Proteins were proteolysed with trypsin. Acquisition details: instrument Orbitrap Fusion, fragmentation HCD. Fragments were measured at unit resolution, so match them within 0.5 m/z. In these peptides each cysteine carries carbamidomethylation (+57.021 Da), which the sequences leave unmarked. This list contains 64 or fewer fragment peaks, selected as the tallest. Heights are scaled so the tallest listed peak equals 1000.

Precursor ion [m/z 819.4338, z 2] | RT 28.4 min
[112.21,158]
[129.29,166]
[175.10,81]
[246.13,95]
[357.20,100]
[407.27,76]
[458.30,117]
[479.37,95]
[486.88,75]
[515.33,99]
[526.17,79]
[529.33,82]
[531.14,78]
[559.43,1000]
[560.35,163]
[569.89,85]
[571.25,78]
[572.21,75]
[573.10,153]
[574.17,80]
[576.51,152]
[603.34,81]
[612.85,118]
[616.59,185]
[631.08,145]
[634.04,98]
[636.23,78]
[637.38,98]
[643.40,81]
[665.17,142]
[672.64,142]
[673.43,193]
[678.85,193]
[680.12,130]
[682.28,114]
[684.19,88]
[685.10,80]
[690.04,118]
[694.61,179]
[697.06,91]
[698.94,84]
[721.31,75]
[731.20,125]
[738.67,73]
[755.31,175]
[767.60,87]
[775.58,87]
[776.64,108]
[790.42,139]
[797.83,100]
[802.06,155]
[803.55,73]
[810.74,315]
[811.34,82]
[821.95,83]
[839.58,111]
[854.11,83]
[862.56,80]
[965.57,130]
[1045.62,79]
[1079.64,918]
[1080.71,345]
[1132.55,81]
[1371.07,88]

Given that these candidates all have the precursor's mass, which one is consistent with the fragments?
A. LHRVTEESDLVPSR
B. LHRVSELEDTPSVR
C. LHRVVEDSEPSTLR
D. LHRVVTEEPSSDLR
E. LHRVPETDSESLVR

Option B.

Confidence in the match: 0.99
Peak annotations: 175.10 = y1; 407.27 = b3; 458.30 = y4; 559.43 = y5; 560.35 = y5 M+1; 576.51 = b5-NH3; 616.59 = y11^2+; 694.61 = y12^2+ or a6; 803.55 = y7; 810.74 = parent-H2O^2+; 1045.62 = y9; 1079.64 = b9; 1080.71 = b9 M+1; 1132.55 = y10